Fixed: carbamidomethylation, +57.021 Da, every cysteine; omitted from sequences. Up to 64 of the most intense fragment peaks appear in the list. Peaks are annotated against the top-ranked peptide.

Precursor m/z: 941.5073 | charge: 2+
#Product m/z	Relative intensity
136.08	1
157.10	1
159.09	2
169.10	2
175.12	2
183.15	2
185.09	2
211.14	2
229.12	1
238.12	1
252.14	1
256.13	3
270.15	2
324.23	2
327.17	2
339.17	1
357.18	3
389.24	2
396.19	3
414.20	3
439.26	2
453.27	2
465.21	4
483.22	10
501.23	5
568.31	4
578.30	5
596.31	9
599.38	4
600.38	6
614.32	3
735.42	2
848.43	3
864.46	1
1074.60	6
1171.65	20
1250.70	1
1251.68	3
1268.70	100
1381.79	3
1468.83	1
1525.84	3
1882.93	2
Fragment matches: 157.10 = a2, 169.10 = int(PA), 175.12 = y1, 183.15 = int(IP-CO), 185.09 = b2, 211.14 = int(IP), 238.12 = b3-H2O, 252.14 = int(PAT-H2O), 256.13 = b3, 270.15 = int(PAT), 327.17 = int(PATG), 339.17 = b4-H2O, 357.18 = b4, 396.19 = b5-H2O, 414.20 = b5, 453.27 = int(PIEL), 483.22 = b6-H2O, 501.23 = b6, 596.31 = b7-H2O, 614.32 = b7, 735.42 = y7, 864.46 = y8, 1074.60 = y10, 1171.65 = y11, 1250.70 = y12-H2O, 1251.68 = y12-NH3, 1268.70 = y12, 1381.79 = y13, 1468.83 = y14, 1525.84 = y15
Plausible peptides:
1. SPATGSIPPPIELGATFAR	0.99
Modifications: none; Error: +0.2 ppm; Explained intensity: 84%; From protein: Cystathionine gamma-synthase (metB3, A0ABY3ZDI7); Position in protein: 28-46; Taxon: Streptomyces rimosus; Stretches of unproven order: S1-P2, P10-I11, L13-A18

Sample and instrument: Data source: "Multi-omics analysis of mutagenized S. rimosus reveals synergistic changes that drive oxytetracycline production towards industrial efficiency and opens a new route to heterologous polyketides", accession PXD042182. The sample was taken from Streptomyces rimosus subsp. rimosus. Conditions of this sample: material: cells. Protein cleavage by trypsin. Instrument = Q Exactive HF. Charge deconvolution was applied to those fragments whose charge was readable.